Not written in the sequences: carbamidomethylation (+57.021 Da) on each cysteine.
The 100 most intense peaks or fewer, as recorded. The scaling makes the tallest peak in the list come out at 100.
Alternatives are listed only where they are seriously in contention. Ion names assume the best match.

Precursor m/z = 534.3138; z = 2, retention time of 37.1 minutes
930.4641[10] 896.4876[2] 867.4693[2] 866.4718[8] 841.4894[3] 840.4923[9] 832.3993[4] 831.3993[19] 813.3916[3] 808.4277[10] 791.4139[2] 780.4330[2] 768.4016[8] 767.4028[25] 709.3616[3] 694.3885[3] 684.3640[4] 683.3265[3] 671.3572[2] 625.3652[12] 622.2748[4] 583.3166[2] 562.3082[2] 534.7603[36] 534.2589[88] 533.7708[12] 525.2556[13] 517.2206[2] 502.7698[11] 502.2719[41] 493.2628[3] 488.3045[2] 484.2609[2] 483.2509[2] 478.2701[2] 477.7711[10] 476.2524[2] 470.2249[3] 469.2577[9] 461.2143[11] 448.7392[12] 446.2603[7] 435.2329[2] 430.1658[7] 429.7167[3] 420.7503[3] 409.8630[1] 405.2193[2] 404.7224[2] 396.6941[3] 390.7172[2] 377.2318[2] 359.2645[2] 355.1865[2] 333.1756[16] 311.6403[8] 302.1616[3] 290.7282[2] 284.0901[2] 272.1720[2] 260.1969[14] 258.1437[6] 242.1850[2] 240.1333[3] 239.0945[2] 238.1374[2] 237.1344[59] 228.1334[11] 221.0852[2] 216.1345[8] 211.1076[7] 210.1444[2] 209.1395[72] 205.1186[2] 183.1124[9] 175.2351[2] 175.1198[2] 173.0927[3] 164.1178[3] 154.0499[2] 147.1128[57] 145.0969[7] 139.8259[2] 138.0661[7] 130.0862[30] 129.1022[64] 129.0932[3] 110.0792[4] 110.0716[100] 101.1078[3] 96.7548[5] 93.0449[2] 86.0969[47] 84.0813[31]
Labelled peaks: y1+ +K = 147.1128; y2+ +I = 260.1969; y3+ +V = 359.2645; y4+ +E = 488.3045; y5+ +H = 625.3652; y6++ +K = 377.2318; y7+ +S = 840.4923; y7++ = 420.7503; y8++ +N = 477.7711; b2+ +LN = 228.1334; b6+ = 709.3616; b6++ = 355.1865; b7+ +V = 808.4277; b7++ = 404.7224; y1-H2O+ = 129.1022; y1-NH3+ = 130.0862; y2-H2O+ = 242.1850; y8-NH3++ = 469.2577; b2-NH3+ = 211.1076; b5-H2O+ = 562.3082; a7+ = 780.4330; immonium K-NH3 = 84.0813; immonium L/I = 86.0969; immonium K = 101.1078; immonium H = 110.0716; y8++ M+1 = 478.2701; y7+ M+1 = 841.4894
What it could be: {"LNSKHEVIK": "99%"}
Formula: C47H82N14O14 | Theoretical neutral mass: 1066.6135 Da | Bonds covered: 8 of 8 | Protein match: Malectin domain-containing protein (TRIADDRAFT_4592, B3SAN5) | Location: 95-103 | Order taken from the database: none
Likely co-fragmented peptide: HVM[+15.9949]THLGEK, charge 2, m/z 534.27; its peaks: b2+ = 237.1344; y3+ = 333.1756; y4+ = 446.2603; y5+ = 583.3166; b5+ = 622.2748; y6+ = 684.3640; y7+ = 831.3993; y8+ = 930.4641

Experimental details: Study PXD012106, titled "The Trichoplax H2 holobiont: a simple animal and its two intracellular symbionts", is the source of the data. Species of origin: Trichoplax sp. H2. Sample conditions: material: whole animals. Protease: trypsin. Spectra from Q Exactive, fragmentation method HCD.